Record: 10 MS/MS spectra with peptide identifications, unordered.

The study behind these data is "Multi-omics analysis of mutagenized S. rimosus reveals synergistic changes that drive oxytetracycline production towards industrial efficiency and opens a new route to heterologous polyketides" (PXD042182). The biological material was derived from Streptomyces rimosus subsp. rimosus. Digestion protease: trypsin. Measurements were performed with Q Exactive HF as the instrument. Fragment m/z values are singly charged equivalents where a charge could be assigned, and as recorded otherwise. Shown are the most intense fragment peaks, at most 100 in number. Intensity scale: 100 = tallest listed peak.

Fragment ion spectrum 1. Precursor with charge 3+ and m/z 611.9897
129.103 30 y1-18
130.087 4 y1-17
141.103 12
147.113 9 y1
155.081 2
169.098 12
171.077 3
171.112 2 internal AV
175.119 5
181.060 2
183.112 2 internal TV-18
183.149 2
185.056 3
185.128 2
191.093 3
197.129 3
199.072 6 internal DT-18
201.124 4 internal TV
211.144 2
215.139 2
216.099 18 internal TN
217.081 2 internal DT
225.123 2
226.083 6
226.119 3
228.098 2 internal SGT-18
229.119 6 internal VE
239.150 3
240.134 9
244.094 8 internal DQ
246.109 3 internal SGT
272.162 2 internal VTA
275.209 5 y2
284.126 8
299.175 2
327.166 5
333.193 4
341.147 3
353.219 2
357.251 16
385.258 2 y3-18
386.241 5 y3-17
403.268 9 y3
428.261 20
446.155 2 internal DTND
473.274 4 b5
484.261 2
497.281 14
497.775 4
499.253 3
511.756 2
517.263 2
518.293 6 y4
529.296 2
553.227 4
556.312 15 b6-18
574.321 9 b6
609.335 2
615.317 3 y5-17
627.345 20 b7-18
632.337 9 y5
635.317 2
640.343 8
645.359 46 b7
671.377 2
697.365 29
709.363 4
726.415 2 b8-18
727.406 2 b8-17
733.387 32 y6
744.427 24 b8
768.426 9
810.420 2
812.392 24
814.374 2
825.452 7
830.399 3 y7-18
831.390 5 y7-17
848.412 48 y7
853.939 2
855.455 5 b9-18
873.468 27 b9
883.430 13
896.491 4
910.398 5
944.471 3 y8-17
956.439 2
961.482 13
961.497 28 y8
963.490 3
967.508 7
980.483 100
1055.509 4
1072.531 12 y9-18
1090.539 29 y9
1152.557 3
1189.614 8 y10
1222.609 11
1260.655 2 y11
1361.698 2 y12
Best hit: KSGTVTAVELDTNDQKK, high

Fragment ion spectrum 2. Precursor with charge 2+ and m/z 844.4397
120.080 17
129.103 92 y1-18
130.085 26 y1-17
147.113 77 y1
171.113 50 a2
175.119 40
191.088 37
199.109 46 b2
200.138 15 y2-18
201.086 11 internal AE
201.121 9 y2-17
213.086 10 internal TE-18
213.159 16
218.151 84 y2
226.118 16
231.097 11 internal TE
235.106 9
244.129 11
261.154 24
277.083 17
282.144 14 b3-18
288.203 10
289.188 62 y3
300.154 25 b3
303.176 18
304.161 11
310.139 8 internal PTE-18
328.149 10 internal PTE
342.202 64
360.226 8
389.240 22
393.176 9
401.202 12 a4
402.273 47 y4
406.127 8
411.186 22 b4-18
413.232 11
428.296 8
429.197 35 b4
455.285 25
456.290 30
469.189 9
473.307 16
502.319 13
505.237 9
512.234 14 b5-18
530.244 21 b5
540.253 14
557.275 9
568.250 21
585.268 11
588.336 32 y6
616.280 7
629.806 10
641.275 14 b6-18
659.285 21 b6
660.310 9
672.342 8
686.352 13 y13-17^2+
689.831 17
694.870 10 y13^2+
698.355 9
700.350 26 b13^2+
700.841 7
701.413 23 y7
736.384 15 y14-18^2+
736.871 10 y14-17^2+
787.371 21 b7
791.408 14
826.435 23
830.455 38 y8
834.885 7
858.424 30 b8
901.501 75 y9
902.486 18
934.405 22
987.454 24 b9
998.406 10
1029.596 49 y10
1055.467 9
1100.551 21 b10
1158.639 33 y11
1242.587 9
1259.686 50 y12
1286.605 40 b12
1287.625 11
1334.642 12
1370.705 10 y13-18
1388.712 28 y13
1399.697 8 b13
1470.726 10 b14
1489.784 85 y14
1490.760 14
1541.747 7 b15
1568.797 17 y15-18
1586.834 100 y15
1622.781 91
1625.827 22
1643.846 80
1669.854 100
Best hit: TPTETEKAELGELAAK, high

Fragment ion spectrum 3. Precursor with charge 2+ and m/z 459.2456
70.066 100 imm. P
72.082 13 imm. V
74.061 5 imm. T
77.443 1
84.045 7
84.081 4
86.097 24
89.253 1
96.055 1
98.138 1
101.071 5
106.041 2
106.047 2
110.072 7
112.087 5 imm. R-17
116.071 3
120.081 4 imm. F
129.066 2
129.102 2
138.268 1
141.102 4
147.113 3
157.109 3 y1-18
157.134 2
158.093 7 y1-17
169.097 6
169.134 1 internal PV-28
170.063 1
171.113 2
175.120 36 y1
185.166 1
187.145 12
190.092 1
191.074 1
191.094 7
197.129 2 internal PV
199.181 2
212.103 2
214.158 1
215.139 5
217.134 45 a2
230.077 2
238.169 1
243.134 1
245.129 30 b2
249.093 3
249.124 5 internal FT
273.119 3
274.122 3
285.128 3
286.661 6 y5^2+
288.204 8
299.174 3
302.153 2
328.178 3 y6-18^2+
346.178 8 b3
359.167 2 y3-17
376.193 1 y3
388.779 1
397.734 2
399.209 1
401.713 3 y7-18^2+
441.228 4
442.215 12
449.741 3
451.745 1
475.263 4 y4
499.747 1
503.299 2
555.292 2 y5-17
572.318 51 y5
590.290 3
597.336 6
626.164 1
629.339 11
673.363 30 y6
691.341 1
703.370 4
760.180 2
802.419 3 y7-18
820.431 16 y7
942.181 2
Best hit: PFTPVNSR, high

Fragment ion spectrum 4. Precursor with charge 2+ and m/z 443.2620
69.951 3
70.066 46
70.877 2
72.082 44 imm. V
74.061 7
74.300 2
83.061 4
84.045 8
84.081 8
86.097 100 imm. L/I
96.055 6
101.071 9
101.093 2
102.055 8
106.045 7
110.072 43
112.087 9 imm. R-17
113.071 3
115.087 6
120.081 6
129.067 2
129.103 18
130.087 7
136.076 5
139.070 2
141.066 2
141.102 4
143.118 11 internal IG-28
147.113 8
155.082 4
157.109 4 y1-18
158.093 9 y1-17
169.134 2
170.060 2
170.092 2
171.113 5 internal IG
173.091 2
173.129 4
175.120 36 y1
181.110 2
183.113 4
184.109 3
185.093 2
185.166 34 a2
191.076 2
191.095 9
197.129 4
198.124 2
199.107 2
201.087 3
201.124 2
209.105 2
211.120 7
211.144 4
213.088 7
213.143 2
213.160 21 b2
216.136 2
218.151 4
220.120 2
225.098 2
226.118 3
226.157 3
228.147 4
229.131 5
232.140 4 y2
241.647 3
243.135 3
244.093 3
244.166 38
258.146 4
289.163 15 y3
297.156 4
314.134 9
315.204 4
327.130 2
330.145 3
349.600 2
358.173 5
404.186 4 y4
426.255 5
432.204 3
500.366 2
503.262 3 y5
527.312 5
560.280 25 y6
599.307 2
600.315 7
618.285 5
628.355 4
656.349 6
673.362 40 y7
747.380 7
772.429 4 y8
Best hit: IVIGVDGGR, high

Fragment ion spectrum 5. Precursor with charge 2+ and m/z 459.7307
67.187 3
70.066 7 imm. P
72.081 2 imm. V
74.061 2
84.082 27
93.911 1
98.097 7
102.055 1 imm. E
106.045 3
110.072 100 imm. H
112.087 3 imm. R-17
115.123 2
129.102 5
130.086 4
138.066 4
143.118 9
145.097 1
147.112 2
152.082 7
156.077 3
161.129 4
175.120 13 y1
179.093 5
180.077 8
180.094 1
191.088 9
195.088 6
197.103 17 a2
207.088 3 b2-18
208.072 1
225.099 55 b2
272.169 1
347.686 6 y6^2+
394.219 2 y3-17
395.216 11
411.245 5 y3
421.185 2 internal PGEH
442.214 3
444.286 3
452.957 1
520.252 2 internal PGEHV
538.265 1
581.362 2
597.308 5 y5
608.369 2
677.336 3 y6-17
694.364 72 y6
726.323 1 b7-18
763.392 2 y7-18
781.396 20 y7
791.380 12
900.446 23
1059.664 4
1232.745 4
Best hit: HSPGEHVR, high

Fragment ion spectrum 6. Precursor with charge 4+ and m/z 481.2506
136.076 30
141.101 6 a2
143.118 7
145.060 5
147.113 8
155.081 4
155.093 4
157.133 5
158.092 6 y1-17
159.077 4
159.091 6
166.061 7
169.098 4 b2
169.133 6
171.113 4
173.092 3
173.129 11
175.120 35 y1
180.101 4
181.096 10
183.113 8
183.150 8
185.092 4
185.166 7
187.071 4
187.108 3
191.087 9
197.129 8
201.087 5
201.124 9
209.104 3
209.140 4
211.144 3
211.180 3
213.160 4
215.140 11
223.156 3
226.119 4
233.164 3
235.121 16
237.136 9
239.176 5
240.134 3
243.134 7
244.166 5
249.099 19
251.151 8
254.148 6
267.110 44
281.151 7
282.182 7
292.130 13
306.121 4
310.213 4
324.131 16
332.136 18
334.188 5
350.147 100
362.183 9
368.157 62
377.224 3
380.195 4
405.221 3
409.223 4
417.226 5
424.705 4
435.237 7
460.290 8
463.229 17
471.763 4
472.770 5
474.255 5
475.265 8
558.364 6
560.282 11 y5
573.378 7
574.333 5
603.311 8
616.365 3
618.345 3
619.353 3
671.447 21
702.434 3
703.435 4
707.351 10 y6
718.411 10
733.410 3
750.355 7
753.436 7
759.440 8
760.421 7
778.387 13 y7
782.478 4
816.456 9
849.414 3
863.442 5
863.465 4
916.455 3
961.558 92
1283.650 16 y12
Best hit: APVHPHPSALHAFQDAAR, fairly high

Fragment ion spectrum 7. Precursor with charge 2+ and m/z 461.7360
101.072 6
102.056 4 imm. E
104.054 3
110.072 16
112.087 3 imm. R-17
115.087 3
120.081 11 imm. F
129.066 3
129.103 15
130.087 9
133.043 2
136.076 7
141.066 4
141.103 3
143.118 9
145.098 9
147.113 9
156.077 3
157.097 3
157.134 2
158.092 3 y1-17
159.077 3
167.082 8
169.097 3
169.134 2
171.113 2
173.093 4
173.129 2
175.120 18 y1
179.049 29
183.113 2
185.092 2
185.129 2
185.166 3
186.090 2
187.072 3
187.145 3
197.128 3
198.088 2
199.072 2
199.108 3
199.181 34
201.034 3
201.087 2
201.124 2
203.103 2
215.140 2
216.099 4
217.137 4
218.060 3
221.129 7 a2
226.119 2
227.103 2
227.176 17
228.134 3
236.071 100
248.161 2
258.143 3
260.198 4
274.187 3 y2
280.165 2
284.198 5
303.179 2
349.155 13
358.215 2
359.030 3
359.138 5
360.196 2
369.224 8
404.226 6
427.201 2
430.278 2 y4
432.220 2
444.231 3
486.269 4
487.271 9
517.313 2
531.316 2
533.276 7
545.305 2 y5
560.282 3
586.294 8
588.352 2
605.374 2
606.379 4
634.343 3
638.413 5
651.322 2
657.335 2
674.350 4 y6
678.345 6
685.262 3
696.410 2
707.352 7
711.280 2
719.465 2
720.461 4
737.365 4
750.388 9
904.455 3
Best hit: TFEDGVVR, fairly high

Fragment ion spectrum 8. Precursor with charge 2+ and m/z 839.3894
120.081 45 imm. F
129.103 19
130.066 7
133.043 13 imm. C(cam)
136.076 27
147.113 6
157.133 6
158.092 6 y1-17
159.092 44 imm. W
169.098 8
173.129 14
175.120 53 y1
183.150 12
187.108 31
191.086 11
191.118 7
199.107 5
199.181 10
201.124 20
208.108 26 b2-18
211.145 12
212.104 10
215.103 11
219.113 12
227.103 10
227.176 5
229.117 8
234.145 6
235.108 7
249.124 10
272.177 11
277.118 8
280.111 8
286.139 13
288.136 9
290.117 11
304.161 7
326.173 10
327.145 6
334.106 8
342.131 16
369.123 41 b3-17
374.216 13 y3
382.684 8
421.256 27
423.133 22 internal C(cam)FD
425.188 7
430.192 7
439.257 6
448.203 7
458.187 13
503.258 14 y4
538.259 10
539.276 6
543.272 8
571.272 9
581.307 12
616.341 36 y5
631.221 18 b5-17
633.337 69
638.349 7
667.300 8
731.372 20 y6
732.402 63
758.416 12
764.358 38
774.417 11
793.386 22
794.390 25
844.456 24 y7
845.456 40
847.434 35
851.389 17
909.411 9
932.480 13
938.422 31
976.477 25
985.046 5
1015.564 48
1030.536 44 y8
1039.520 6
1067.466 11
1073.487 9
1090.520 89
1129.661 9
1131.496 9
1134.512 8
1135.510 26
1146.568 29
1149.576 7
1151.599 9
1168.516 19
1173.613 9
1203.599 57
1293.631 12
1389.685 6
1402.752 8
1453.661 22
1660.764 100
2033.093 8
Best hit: QPC(cam)FDWLDIEQAR, high

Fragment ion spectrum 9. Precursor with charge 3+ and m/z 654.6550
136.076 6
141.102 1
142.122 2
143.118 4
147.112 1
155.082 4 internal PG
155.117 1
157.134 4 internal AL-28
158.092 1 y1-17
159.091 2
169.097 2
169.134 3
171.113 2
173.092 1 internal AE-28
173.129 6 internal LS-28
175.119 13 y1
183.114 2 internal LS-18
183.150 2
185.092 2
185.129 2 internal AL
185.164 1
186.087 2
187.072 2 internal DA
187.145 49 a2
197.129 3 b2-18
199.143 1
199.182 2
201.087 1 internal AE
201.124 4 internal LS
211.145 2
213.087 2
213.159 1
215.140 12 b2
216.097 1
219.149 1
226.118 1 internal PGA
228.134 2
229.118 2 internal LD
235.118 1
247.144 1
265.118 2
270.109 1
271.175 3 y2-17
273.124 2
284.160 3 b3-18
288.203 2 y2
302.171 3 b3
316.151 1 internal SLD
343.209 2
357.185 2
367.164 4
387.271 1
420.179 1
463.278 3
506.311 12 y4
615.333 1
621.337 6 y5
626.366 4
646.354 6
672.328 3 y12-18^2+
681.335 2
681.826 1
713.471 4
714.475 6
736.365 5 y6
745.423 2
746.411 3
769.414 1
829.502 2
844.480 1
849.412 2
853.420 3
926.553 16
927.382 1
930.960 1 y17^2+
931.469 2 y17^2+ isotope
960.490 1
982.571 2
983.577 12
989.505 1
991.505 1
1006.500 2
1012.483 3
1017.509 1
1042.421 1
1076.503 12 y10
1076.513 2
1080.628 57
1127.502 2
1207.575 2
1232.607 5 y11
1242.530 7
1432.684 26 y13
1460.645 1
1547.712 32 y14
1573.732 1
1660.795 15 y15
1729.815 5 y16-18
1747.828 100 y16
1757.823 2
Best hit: TLSLDAERPGADDDFALR, high

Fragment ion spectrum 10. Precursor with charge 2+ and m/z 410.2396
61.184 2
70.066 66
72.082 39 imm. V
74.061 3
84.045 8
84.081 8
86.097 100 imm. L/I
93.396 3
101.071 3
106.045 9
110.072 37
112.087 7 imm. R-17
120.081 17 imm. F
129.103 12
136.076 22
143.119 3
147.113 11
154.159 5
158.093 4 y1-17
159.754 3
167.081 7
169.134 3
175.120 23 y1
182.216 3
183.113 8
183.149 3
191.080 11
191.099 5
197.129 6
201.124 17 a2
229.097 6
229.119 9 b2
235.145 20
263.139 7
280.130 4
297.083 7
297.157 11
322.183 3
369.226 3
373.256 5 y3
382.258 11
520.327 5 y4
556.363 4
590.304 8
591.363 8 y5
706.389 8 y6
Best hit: LDAFVVR, fairly high